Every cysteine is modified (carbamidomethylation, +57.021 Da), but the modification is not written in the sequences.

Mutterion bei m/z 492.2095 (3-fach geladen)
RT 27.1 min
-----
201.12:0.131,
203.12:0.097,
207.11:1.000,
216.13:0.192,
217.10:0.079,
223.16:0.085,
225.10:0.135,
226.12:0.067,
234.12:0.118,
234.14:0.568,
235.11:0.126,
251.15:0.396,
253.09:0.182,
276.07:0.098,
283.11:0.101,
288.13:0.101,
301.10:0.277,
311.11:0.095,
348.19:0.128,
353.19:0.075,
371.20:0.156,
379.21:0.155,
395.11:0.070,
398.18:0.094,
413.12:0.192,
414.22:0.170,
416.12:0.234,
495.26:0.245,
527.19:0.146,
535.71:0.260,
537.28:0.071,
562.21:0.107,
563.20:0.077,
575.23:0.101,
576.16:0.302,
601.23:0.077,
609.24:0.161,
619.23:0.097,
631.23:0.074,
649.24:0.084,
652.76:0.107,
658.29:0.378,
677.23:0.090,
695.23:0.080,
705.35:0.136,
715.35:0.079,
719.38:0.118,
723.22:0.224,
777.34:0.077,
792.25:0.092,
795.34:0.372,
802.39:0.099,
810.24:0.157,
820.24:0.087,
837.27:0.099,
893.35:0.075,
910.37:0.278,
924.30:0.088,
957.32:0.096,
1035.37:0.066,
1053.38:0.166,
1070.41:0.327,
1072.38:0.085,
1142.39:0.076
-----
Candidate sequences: {"VASFCDHM[Dioxidation]FNSK": "probable"}
Mods: dioxidation on M8; Formula: C62H91N17O21S2; Precursor mass error: +3.4 ppm; Explained intensity: 43%; Backbone bonds with an ion: 9 of 11; Order not fixed by the main ion series: V1-A2, S11-K12
Explained peaks: {"216.13": "y2-H2O", "234.14": "y2", "348.19": "y3", "398.18": "y6 2+", "413.12": "internal CDH", "416.12": "internal DHM[Dioxidation]", "495.26": "y4", "527.19": "y8-NH3 2+", "535.71": "y8 2+", "562.21": "internal HM[Dioxidation]FN", "563.20": "internal DHM[Dioxidation]F", "576.16": "internal CDHM[Dioxidation]", "609.24": "y9 2+", "652.76": "y10 2+", "658.29": "y5", "777.34": "y6-H2O", "795.34": "y6", "893.35": "y7-NH3", "910.37": "y7", "1053.38": "y8-NH3", "1070.41": "y8"}

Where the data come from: Enzyme used for proteolysis: trypsin. Note that the data were acquired on Q Exactive with HCD fragmentation.